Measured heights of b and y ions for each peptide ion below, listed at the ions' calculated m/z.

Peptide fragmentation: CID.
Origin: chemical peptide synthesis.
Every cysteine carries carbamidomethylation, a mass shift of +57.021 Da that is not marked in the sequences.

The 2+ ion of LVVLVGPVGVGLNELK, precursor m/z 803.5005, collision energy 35
mass=260.197; y=0.8; annotation=y2+ | mass=312.228; y=10.2; annotation=b3+ | mass=389.239; y=0.8; annotation=y3+ |
mass=415.243; y=0.1; annotation=y8++ | mass=425.312; y=18.8; annotation=b4+ | mass=503.282; y=4.5; annotation=y4+ |
mass=513.303; y=1.0; annotation=y10++ | mass=524.381; y=21.7; annotation=b5+ | mass=541.814; y=2.9; annotation=y11++ |
mass=581.402; y=16.6; annotation=b6+ | mass=591.348; y=3.0; annotation=y12++ | mass=616.366; y=2.4; annotation=y5+ |
mass=647.890; y=7.3; annotation=y13++ | mass=673.388; y=18.4; annotation=y6+ | mass=678.455; y=1.7; annotation=b7+ |
mass=697.424; y=9.3; annotation=y14++ | mass=746.958; y=0.7; annotation=y15++ | mass=772.456; y=5.8; annotation=y7+ |
mass=777.523; y=11.5; annotation=b8+ | mass=829.478; y=18.6; annotation=y8+ | mass=834.545; y=3.9; annotation=b9+ |
mass=928.546; y=0.9; annotation=y9+ | mass=933.613; y=10.4; annotation=b10+ | mass=990.635; y=2.3; annotation=b11+ |
mass=1025.599; y=53.5; annotation=y10+ | mass=1082.620; y=100.0; annotation=y11+ | mass=1103.719; y=4.1; annotation=b12+ |
mass=1181.689; y=21.1; annotation=y12+ | mass=1217.762; y=1.4; annotation=b13+ | mass=1294.773; y=5.2; annotation=y13+ |
mass=1346.804; y=2.2; annotation=b14+ | mass=1393.841; y=1.1; annotation=y14+ | mass=1459.888; y=3.4; annotation=b15+

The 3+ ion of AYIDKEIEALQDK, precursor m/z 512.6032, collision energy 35
mass=147.113; y=0.4; annotation=y1+ | mass=195.603; y=0.1; annotation=y3++ | mass=235.108; y=10.3; annotation=b2+ |
mass=252.145; y=1.2; annotation=y4++ | mass=262.140; y=1.6; annotation=y2+ | mass=287.663; y=1.6; annotation=y5++ |
mass=296.160; y=0.5; annotation=b5++ | mass=348.192; y=2.6; annotation=b3+ | mass=352.185; y=1.5; annotation=y6++ |
mass=390.198; y=5.5; annotation=y3+ | mass=408.727; y=0.9; annotation=y7++ | mass=417.224; y=1.5; annotation=b7++ |
mass=463.219; y=1.7; annotation=b4+ | mass=473.248; y=1.2; annotation=y8++ | mass=481.745; y=5.4; annotation=b8++ |
mass=503.282; y=15.4; annotation=y4+ | mass=537.295; y=1.7; annotation=y9++ | mass=573.806; y=2.4; annotation=b10++ |
mass=574.320; y=10.9; annotation=y5+ | mass=591.314; y=0.5; annotation=b5+ | mass=594.809; y=18.1; annotation=y10++ |
mass=637.835; y=2.1; annotation=b11++ | mass=651.351; y=100.0; annotation=y11++ | mass=695.348; y=0.8; annotation=b12++ |
mass=703.362; y=4.9; annotation=y6+ | mass=720.356; y=2.6; annotation=b6+ | mass=732.883; y=4.1; annotation=y12++ |
mass=816.446; y=0.3; annotation=y7+ | mass=833.440; y=2.8; annotation=b7+ | mass=945.489; y=0.3; annotation=y8+ |
mass=962.483; y=1.9; annotation=b8+ | mass=1033.520; y=1.3; annotation=b9+ | mass=1073.584; y=0.1; annotation=y9+ |
mass=1146.604; y=0.2; annotation=b10+

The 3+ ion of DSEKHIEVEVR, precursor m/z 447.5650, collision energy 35
mass=175.119; y=17.9; annotation=y1+ | mass=203.066; y=8.3; annotation=b2+ | mass=251.653; y=7.1; annotation=y4++ |
mass=274.187; y=92.2; annotation=y2+ | mass=299.135; y=6.2; annotation=b5++ | mass=316.174; y=1.2; annotation=y5++ |
mass=332.109; y=3.1; annotation=b3+ | mass=355.677; y=9.8; annotation=b6++ | mass=372.716; y=37.0; annotation=y6++ |
mass=403.230; y=35.6; annotation=y3+ | mass=420.198; y=60.4; annotation=b7++ | mass=469.733; y=15.3; annotation=b8++ |
mass=502.298; y=100.0; annotation=y4+ | mass=505.293; y=31.2; annotation=y8++ | mass=534.254; y=45.0; annotation=b9++ |
mass=569.814; y=39.4; annotation=y9++ | mass=583.788; y=3.4; annotation=b10++ | mass=597.263; y=24.9; annotation=b5+ |
mass=613.330; y=14.2; annotation=y10++ | mass=631.341; y=63.7; annotation=y5+ | mass=710.347; y=6.5; annotation=b6+ |
mass=744.425; y=6.0; annotation=y6+ | mass=839.389; y=5.0; annotation=b7+ | mass=881.484; y=3.0; annotation=y7+ |
mass=938.458; y=0.1; annotation=b8+

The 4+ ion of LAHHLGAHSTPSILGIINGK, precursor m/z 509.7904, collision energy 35
mass=147.113; y=0.2; annotation=y1+ | mass=185.128; y=0.7; annotation=b2+ | mass=191.448; y=0.6; annotation=b5+++ |
mass=204.134; y=0.9; annotation=y2+ | mass=216.134; y=0.6; annotation=y4++ | mass=230.127; y=0.4; annotation=b4++ |
mass=234.134; y=0.3; annotation=b7+++ | mass=272.676; y=2.1; annotation=y5++ | mass=279.821; y=0.6; annotation=b8+++ |
mass=286.669; y=0.4; annotation=b5++ | mass=301.187; y=4.4; annotation=y6++ | mass=308.831; y=0.4; annotation=b9+++ |
mass=315.180; y=0.5; annotation=b6++ | mass=318.177; y=3.1; annotation=y3+ | mass=342.514; y=1.5; annotation=b10+++ |
mass=357.729; y=22.0; annotation=y7++ | mass=374.865; y=0.3; annotation=b11+++ | mass=403.876; y=0.9; annotation=b12+++ |
mass=414.271; y=6.0; annotation=y8++ | mass=419.228; y=0.4; annotation=b8++ | mass=431.261; y=16.7; annotation=y4+ |
mass=441.570; y=6.1; annotation=b13+++ | mass=446.258; y=4.7; annotation=y13+++ | mass=457.787; y=0.9; annotation=y9++ |
mass=459.246; y=0.6; annotation=b4+ | mass=469.937; y=2.1; annotation=y14+++ | mass=479.265; y=70.6; annotation=b14+++ |
mass=498.272; y=32.8; annotation=b15+++ | mass=513.267; y=0.2; annotation=b10++ | mass=526.638; y=0.7; annotation=y16+++ |
mass=535.967; y=13.2; annotation=b16+++ | mass=544.345; y=9.5; annotation=y5+ | mass=556.837; y=0.9; annotation=y11++ |
mass=561.794; y=0.4; annotation=b11++ | mass=572.325; y=2.6; annotation=y17+++ | mass=572.330; y=2.6; annotation=b5+ |
mass=573.662; y=7.2; annotation=b17+++ | mass=600.353; y=1.1; annotation=y12++ | mass=601.367; y=45.6; annotation=y6+ |
mass=605.310; y=12.6; annotation=b12++ | mass=611.676; y=0.6; annotation=b18+++ | mass=630.683; y=0.9; annotation=b19+++ |
mass=641.690; y=2.6; annotation=y19+++ | mass=661.852; y=100.0; annotation=b13++ | mass=668.883; y=3.5; annotation=y13++ |
mass=700.389; y=0.5; annotation=b7+ | mass=704.401; y=0.4; annotation=y14++ | mass=714.451; y=4.7; annotation=y7+ |
mass=718.394; y=12.8; annotation=b14++ | mass=746.905; y=24.0; annotation=b15++ | mass=789.454; y=0.2; annotation=y16++ |
mass=803.447; y=4.9; annotation=b16++ | mass=827.535; y=0.2; annotation=y8+ | mass=837.448; y=0.3; annotation=b8+ |
mass=914.567; y=0.2; annotation=y9+ | mass=924.480; y=0.1; annotation=b9+ | mass=962.032; y=0.1; annotation=y19++ |
mass=1025.528; y=0.1; annotation=b10+ | mass=1122.580; y=0.1; annotation=b11+

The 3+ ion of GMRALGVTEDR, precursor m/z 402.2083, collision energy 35
mass=173.089; y=0.3; annotation=b3++ | mass=175.119; y=3.0; annotation=y1+ | mass=189.069; y=0.4; annotation=b2+ |
mass=210.098; y=0.7; annotation=y3++ | mass=260.622; y=79.6; annotation=y4++ | mass=265.149; y=4.5; annotation=b5++ |
mass=290.146; y=11.3; annotation=y2+ | mass=293.660; y=3.0; annotation=b6++ | mass=310.156; y=10.9; annotation=y5++ |
mass=338.667; y=10.7; annotation=y6++ | mass=343.194; y=69.2; annotation=b7++ | mass=345.170; y=5.7; annotation=b3+ |
mass=393.718; y=42.6; annotation=b8++ | mass=395.209; y=4.4; annotation=y7++ | mass=416.207; y=3.6; annotation=b4+ |
mass=419.188; y=34.8; annotation=y3+ | mass=458.239; y=5.5; annotation=b9++ | mass=508.778; y=7.6; annotation=y9++ |
mass=520.236; y=100.0; annotation=y4+ | mass=529.292; y=13.1; annotation=b5+ | mass=574.298; y=1.2; annotation=y10++ |
mass=586.313; y=15.1; annotation=b6+ | mass=619.305; y=2.7; annotation=y5+ | mass=676.326; y=7.4; annotation=y6+ |
mass=685.381; y=35.4; annotation=b7+ | mass=786.429; y=0.5; annotation=b8+

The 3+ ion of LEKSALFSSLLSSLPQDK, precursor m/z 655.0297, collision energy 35
mass=243.134; y=3.3; annotation=b2+ | mass=244.129; y=1.3; annotation=y4++ | mass=262.140; y=2.4; annotation=y2+ |
mass=321.695; y=0.4; annotation=b6++ | mass=344.187; y=0.2; annotation=y6++ | mass=371.229; y=2.3; annotation=b3+ |
mass=390.198; y=2.5; annotation=y3+ | mass=395.229; y=2.9; annotation=b7++ | mass=438.745; y=2.6; annotation=b8++ |
mass=444.245; y=4.0; annotation=y8++ | mass=458.261; y=2.3; annotation=b4+ | mass=482.261; y=4.4; annotation=b9++ |
mass=487.251; y=100.0; annotation=y4+ | mass=500.787; y=2.2; annotation=y9++ | mass=529.298; y=2.2; annotation=b5+ |
mass=538.803; y=13.0; annotation=b10++ | mass=544.303; y=4.1; annotation=y10++ | mass=587.819; y=3.3; annotation=y11++ |
mass=595.345; y=29.8; annotation=b11++ | mass=600.335; y=26.7; annotation=y5+ | mass=638.861; y=22.2; annotation=b12++ |
mass=642.382; y=7.3; annotation=b6+ | mass=661.354; y=2.4; annotation=y12++ | mass=682.377; y=13.5; annotation=b13++ |
mass=687.367; y=31.6; annotation=y6+ | mass=717.896; y=1.6; annotation=y13++ | mass=738.919; y=59.8; annotation=b14++ |
mass=753.414; y=1.4; annotation=y14++ | mass=774.399; y=45.5; annotation=y7+ | mass=787.445; y=2.8; annotation=b15++ |
mass=789.451; y=6.3; annotation=b7+ | mass=851.475; y=8.6; annotation=b16++ | mass=860.978; y=5.1; annotation=y16++ |
mass=876.483; y=6.5; annotation=b8+ | mass=887.483; y=20.1; annotation=y8+ | mass=908.988; y=11.9; annotation=b17++ |
mass=925.499; y=3.0; annotation=y17++ | mass=963.515; y=4.8; annotation=b9+ | mass=1000.567; y=1.2; annotation=y9+ |
mass=1076.599; y=6.8; annotation=b10+ | mass=1087.599; y=1.7; annotation=y10+ | mass=1189.683; y=0.6; annotation=b11+ |
mass=1363.747; y=0.7; annotation=b13+ | mass=1476.831; y=0.1; annotation=b14+

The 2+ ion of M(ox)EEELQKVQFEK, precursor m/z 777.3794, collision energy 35
mass=276.155; y=22.9; annotation=y2+ | mass=277.085; y=26.8; annotation=b2+ | mass=406.128; y=33.5; annotation=b3+ |
mass=423.224; y=68.6; annotation=y3+ | mass=502.242; y=5.5; annotation=b8++ | mass=510.298; y=3.8; annotation=y8++ |
mass=535.170; y=45.9; annotation=b4+ | mass=551.282; y=73.5; annotation=y4+ | mass=566.271; y=12.6; annotation=b9++ |
mass=574.819; y=6.2; annotation=y9++ | mass=639.340; y=100.0; annotation=y10++ | mass=639.805; y=100.0; annotation=b10++ |
mass=648.255; y=38.6; annotation=b5+ | mass=650.351; y=95.7; annotation=y5+ | mass=703.862; y=4.2; annotation=y11++ |
mass=704.327; y=8.5; annotation=b11++ | mass=904.408; y=16.4; annotation=b7+ | mass=906.504; y=75.8; annotation=y7+ |
mass=1003.477; y=65.2; annotation=b8+ | mass=1019.588; y=76.7; annotation=y8+ | mass=1131.535; y=58.3; annotation=b9+ |
mass=1148.631; y=61.2; annotation=y9+ | mass=1277.674; y=34.5; annotation=y10+ | mass=1278.604; y=37.3; annotation=b10+ |
mass=1406.716; y=4.5; annotation=y11+ | mass=1407.646; y=31.9; annotation=b11+

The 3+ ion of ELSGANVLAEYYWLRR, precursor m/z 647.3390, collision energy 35
mass=243.134; y=1.8; annotation=b2+ | mass=315.695; y=0.2; annotation=y4++ | mass=330.166; y=1.0; annotation=b3+ |
mass=331.220; y=0.2; annotation=y2+ | mass=387.187; y=0.1; annotation=b4+ | mass=397.227; y=0.4; annotation=y5++ |
mass=444.304; y=0.1; annotation=y3+ | mass=458.225; y=0.3; annotation=b5+ | mass=478.759; y=1.3; annotation=y6++ |
mass=543.280; y=2.2; annotation=y7++ | mass=572.267; y=0.3; annotation=b6+ | mass=578.799; y=8.3; annotation=y8++ |
mass=630.383; y=0.8; annotation=y4+ | mass=671.336; y=0.1; annotation=b7+ | mass=684.875; y=12.9; annotation=y10++ |
mass=741.896; y=100.0; annotation=y11++ | mass=777.415; y=26.7; annotation=y12++ | mass=784.420; y=0.1; annotation=b8+ |
mass=793.447; y=0.1; annotation=y5+ | mass=805.926; y=49.8; annotation=y13++ | mass=849.442; y=63.5; annotation=y14++ |
mass=855.457; y=0.1; annotation=b9+ | mass=905.984; y=0.5; annotation=y15++ | mass=984.500; y=0.1; annotation=b10+ |
mass=1085.553; y=0.1; annotation=y7+ | mass=1147.563; y=0.1; annotation=b11+

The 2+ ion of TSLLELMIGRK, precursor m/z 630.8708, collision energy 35
mass=189.087; y=2.6; annotation=b2+ | mass=302.171; y=17.7; annotation=b3+ | mass=303.214; y=5.4; annotation=y2+ |
mass=359.226; y=3.6; annotation=y6++ | mass=360.235; y=41.5; annotation=y3+ | mass=415.255; y=12.3; annotation=b4+ |
mass=423.747; y=3.4; annotation=y7++ | mass=473.319; y=52.1; annotation=y4+ | mass=480.289; y=28.1; annotation=y8++ |
mass=536.831; y=54.6; annotation=y9++ | mass=544.298; y=19.3; annotation=b5+ | mass=557.818; y=3.4; annotation=b10++ |
mass=580.347; y=17.2; annotation=y10++ | mass=604.360; y=81.0; annotation=y5+ | mass=657.382; y=11.6; annotation=b6+ |
mass=717.444; y=93.6; annotation=y6+ | mass=788.422; y=15.9; annotation=b7+ | mass=846.487; y=100.0; annotation=y7+ |
mass=901.506; y=5.7; annotation=b8+ | mass=959.571; y=35.5; annotation=y8+ | mass=1072.655; y=9.6; annotation=y9+ |
mass=1114.629; y=21.8; annotation=b10+

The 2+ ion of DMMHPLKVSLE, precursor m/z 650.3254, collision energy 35
mass=247.075; y=2.1; annotation=b2+ | mass=261.145; y=6.3; annotation=y2+ | mass=288.174; y=0.5; annotation=y5++ |
mass=348.177; y=1.2; annotation=y3+ | mass=363.159; y=0.7; annotation=b6++ | mass=378.115; y=1.3; annotation=b3+ |
mass=393.242; y=0.3; annotation=y7++ | mass=427.207; y=1.3; annotation=b7++ | mass=447.245; y=8.2; annotation=y4+ |
mass=461.771; y=2.2; annotation=y8++ | mass=476.741; y=2.9; annotation=b8++ | mass=515.174; y=100.0; annotation=b4+ |
mass=520.257; y=13.0; annotation=b9++ | mass=527.292; y=7.9; annotation=y9++ | mass=575.340; y=3.6; annotation=y5+ |
mass=576.799; y=70.3; annotation=b10++ | mass=592.812; y=20.7; annotation=y10++ | mass=688.424; y=0.6; annotation=y6+ |
mass=725.311; y=1.0; annotation=b6+ | mass=785.477; y=2.3; annotation=y7+ | mass=853.406; y=5.5; annotation=b7+ |
mass=922.536; y=0.8; annotation=y8+ | mass=952.474; y=0.5; annotation=b8+ | mass=1039.506; y=8.6; annotation=b9+ |
mass=1053.576; y=1.9; annotation=y9+ | mass=1152.590; y=12.6; annotation=b10+ | mass=1184.617; y=0.1; annotation=y10+

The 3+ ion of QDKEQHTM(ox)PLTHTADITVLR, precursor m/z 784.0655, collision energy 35
mass=244.093; y=3.1; annotation=b2+ | mass=251.119; y=0.3; annotation=b4++ | mass=288.203; y=3.8; annotation=y2+ |
mass=301.205; y=2.3; annotation=y5++ | mass=315.148; y=1.7; annotation=b5++ | mass=372.188; y=5.4; annotation=b3+ |
mass=387.271; y=3.9; annotation=y3+ | mass=394.237; y=0.5; annotation=y7++ | mass=434.201; y=2.2; annotation=b7++ |
mass=488.319; y=5.7; annotation=y4+ | mass=501.230; y=4.6; annotation=b4+ | mass=507.719; y=2.3; annotation=b8++ |
mass=513.291; y=14.0; annotation=y9++ | mass=556.245; y=2.8; annotation=b9++ | mass=563.814; y=8.0; annotation=y10++ |
mass=601.403; y=35.7; annotation=y5+ | mass=620.356; y=13.0; annotation=y11++ | mass=629.289; y=2.7; annotation=b5+ |
mass=663.311; y=4.9; annotation=b11++ | mass=668.883; y=38.2; annotation=y12++ | mass=716.430; y=13.0; annotation=y6+ |
mass=742.401; y=12.1; annotation=y13++ | mass=766.348; y=100.0; annotation=b6+ | mass=787.467; y=6.2; annotation=y7+ |
mass=792.924; y=7.5; annotation=y14++ | mass=817.883; y=0.8; annotation=b14++ | mass=861.454; y=17.4; annotation=y15++ |
mass=867.396; y=12.5; annotation=b7+ | mass=875.397; y=5.6; annotation=b15++ | mass=888.515; y=24.1; annotation=y8+ |
mass=925.483; y=7.0; annotation=y16++ | mass=982.463; y=1.5; annotation=b17++ | mass=1014.431; y=5.0; annotation=b8+ |
mass=1025.574; y=12.4; annotation=y9+ | mass=1054.052; y=6.4; annotation=y18++ | mass=1111.565; y=1.7; annotation=y19++ |
mass=1126.621; y=13.7; annotation=y10+ | mass=1224.568; y=1.5; annotation=b10+ | mass=1239.706; y=3.6; annotation=y11+ |
mass=1325.615; y=2.6; annotation=b11+ | mass=1336.758; y=4.2; annotation=y12+ | mass=1462.674; y=1.4; annotation=b12+

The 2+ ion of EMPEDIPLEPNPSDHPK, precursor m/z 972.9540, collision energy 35
mass=358.143; y=1.2; annotation=b3+ | mass=381.224; y=2.3; annotation=y3+ | mass=487.186; y=0.5; annotation=b4+ |
mass=496.251; y=0.2; annotation=y4+ | mass=510.741; y=0.3; annotation=y9++ | mass=567.283; y=0.6; annotation=y10++ |
mass=583.283; y=0.7; annotation=y5+ | mass=602.213; y=1.9; annotation=b5+ | mass=615.809; y=4.2; annotation=y11++ |
mass=672.351; y=11.8; annotation=y12++ | mass=680.336; y=4.1; annotation=y6+ | mass=715.297; y=19.4; annotation=b6+ |
mass=729.865; y=1.8; annotation=y13++ | mass=794.379; y=3.2; annotation=y7+ | mass=794.386; y=3.2; annotation=y14++ |
mass=812.349; y=0.3; annotation=b7+ | mass=851.375; y=1.0; annotation=b15++ | mass=891.432; y=38.2; annotation=y8+ |
mass=899.901; y=0.2; annotation=b16++ | mass=925.434; y=1.8; annotation=b8+ | mass=1020.474; y=5.6; annotation=y9+ |
mass=1054.476; y=9.4; annotation=b9+ | mass=1133.559; y=2.2; annotation=y10+ | mass=1151.529; y=0.1; annotation=b10+ |
mass=1230.611; y=100.0; annotation=y11+ | mass=1265.572; y=1.1; annotation=b11+ | mass=1343.695; y=8.2; annotation=y12+ |
mass=1362.625; y=0.1; annotation=b12+ | mass=1449.657; y=0.2; annotation=b13+ | mass=1458.722; y=1.4; annotation=y13+ |
mass=1564.684; y=1.7; annotation=b14+ | mass=1587.765; y=0.4; annotation=y14+ | mass=1684.818; y=1.8; annotation=y15+ |
mass=1701.742; y=1.8; annotation=b15+ | mass=1798.795; y=0.1; annotation=b16+

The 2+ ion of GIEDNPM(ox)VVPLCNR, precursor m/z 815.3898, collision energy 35
mass=289.162; y=0.6; annotation=y2+ | mass=300.155; y=0.5; annotation=b3+ | mass=415.182; y=0.5; annotation=b4+ |
mass=429.237; y=0.1; annotation=y7++ | mass=449.193; y=3.9; annotation=y3+ | mass=502.754; y=0.1; annotation=y8++ |
mass=529.225; y=4.0; annotation=b5+ | mass=551.281; y=4.6; annotation=y9++ | mass=562.277; y=0.7; annotation=y4+ |
mass=608.302; y=1.8; annotation=y10++ | mass=626.278; y=0.2; annotation=b6+ | mass=659.329; y=100.0; annotation=y5+ |
mass=665.816; y=1.0; annotation=y11++ | mass=730.337; y=2.0; annotation=y12++ | mass=758.398; y=20.2; annotation=y6+ |
mass=773.313; y=1.4; annotation=b7+ | mass=786.879; y=0.3; annotation=y13++ | mass=857.466; y=2.3; annotation=y7+ |
mass=872.382; y=11.3; annotation=b8+ | mass=971.450; y=59.8; annotation=b9+ | mass=1004.502; y=1.1; annotation=y8+ |
mass=1068.503; y=0.5; annotation=b10+ | mass=1101.554; y=14.4; annotation=y9+ | mass=1181.587; y=2.9; annotation=b11+ |
mass=1215.597; y=1.8; annotation=y10+ | mass=1330.624; y=0.7; annotation=y11+ | mass=1341.618; y=0.8; annotation=b12+ |
mass=1455.661; y=0.6; annotation=b13+ | mass=1459.667; y=0.1; annotation=y12+

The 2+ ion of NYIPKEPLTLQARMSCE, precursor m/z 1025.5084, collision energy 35
mass=308.091; y=0.4; annotation=y2+ | mass=391.198; y=6.2; annotation=b3+ | mass=395.123; y=0.3; annotation=y3+ |
mass=478.266; y=0.2; annotation=b8++ | mass=488.250; y=0.2; annotation=b4+ | mass=497.726; y=0.1; annotation=y8++ |
mass=526.164; y=0.6; annotation=y4+ | mass=548.250; y=0.4; annotation=y9++ | mass=585.332; y=1.4; annotation=b10++ |
mass=604.792; y=0.1; annotation=y10++ | mass=616.345; y=0.4; annotation=b5+ | mass=649.361; y=0.4; annotation=b11++ |
mass=653.318; y=0.9; annotation=y11++ | mass=682.265; y=1.8; annotation=y5+ | mass=745.388; y=8.5; annotation=b6+ |
mass=753.302; y=3.7; annotation=y6+ | mass=762.930; y=1.1; annotation=b13++ | mass=781.887; y=2.7; annotation=y13++ |
mass=828.451; y=1.4; annotation=b14++ | mass=830.413; y=100.0; annotation=y14++ | mass=842.441; y=0.8; annotation=b7+ |
mass=871.967; y=0.4; annotation=b15++ | mass=881.360; y=4.9; annotation=y7+ | mass=886.955; y=16.8; annotation=y15++ |
mass=951.982; y=2.6; annotation=b16++ | mass=955.525; y=1.0; annotation=b8+ | mass=968.487; y=2.0; annotation=y16++ |
mass=994.444; y=4.8; annotation=y8+ | mass=1056.572; y=0.4; annotation=b9+ | mass=1095.492; y=4.3; annotation=y9+ |
mass=1169.656; y=0.9; annotation=b10+ | mass=1208.576; y=1.2; annotation=y10+ | mass=1297.715; y=0.6; annotation=b11+ |
mass=1305.629; y=44.8; annotation=y11+ | mass=1368.752; y=0.4; annotation=b12+ | mass=1434.672; y=11.5; annotation=y12+ |
mass=1524.853; y=0.1; annotation=b13+ | mass=1562.766; y=1.4; annotation=y13+ | mass=1659.819; y=27.3; annotation=y14+ |
mass=1772.903; y=0.2; annotation=y15+